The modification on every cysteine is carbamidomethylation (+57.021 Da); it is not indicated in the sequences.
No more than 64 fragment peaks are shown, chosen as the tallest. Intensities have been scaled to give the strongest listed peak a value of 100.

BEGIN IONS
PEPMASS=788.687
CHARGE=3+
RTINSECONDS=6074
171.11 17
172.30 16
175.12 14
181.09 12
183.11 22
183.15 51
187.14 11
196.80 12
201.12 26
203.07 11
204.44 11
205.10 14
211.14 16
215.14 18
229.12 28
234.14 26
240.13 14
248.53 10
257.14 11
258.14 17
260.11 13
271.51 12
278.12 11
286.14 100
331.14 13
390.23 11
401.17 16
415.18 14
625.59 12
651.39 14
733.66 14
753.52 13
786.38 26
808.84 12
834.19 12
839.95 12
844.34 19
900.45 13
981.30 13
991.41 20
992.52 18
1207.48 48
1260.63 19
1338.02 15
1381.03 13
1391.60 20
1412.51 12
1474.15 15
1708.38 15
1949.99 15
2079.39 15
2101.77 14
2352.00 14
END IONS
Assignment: LDGLEWMQALTDFHQDDDSK - high
Modifications: none
Chemical formula: C102H150N26O37S
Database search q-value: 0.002
Precursor neutral mass: 2363.039 Da
Order taken from the database: L1-D2, L4-Q8, A9-L10, T11-D12, H14-D18, S19-K20
Fragment assignments:
201.12 → a2
229.12 → b2
234.14 → y2
258.14 → a3
286.14 → b3
331.14 → int(MQA)
415.18 → int(DGLE)
844.34 → y7
991.41 → y8
1207.48 → y10
1391.60 → y12

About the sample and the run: The digest was prepared with trypsin. The spectra were recorded on Q Exactive.